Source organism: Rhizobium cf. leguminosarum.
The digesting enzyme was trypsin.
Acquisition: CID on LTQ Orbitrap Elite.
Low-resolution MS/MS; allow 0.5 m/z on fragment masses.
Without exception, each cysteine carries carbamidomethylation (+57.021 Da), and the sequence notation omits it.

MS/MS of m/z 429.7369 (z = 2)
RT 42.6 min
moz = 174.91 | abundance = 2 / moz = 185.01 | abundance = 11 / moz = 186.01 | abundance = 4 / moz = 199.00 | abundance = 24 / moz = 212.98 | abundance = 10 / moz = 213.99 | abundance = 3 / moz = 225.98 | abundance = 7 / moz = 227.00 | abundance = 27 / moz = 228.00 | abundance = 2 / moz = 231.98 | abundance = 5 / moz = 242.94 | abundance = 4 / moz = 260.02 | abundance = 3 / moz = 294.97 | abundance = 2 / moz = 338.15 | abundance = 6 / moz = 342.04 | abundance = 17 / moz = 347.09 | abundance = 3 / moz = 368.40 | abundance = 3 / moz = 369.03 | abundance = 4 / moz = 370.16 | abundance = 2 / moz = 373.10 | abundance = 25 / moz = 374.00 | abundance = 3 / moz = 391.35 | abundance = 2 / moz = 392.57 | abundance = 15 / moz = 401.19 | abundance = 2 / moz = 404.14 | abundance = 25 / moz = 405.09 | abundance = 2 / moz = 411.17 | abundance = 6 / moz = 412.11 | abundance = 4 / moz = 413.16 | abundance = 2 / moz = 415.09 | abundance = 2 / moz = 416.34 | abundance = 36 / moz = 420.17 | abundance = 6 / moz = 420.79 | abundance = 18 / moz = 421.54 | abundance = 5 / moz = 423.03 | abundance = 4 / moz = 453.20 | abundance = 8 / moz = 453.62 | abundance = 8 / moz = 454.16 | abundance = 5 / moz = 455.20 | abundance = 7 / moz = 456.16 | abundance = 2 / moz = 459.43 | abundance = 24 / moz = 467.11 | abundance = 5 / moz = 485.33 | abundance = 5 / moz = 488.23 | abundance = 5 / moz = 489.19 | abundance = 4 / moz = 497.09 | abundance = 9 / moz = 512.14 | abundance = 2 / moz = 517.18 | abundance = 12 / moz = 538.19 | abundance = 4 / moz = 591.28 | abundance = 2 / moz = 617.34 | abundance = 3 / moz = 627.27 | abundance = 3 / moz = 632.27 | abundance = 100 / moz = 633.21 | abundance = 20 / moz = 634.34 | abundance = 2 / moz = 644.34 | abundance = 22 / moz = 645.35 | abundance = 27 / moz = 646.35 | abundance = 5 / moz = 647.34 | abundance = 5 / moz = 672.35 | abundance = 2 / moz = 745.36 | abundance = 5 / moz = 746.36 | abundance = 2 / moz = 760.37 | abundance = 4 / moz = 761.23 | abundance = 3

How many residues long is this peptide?
Residue count: 8.

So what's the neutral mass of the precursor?
It comes to 857.459 Da, via (m/z − 1.00728) × 2.

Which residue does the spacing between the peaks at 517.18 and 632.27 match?
For a gap of 115.09, the match is aspartate (D), with residue mass 115.03.

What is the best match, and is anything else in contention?
- LLDLGDGR: 99%

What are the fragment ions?
632.27  y6
227.00  b2
373.10  y7²⁺
404.14  y4
199.00  a2
633.21  y6 13C
420.79  prec-H2O²⁺
342.04  b3
517.18  y5
455.20  b4
745.36  y7
231.98  y2
347.09  y3
627.27  b6
746.36  y7 13C
456.16  b4 13C
405.09  y4 13C
512.14  b5

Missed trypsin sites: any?
No, none.

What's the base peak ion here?
Identity of m/z 632.27: y6 - the last 6 residues (DLGDGR), charge 1+.

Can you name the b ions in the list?
b2, b3, b4, b5 and b6.

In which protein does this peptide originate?
Uncharacterized protein (GGE66_001199, A0A7W9ZP43, Rhizobium leguminosarum), residues 97 to 104; the same sequence is also encoded elsewhere (other genes: 1).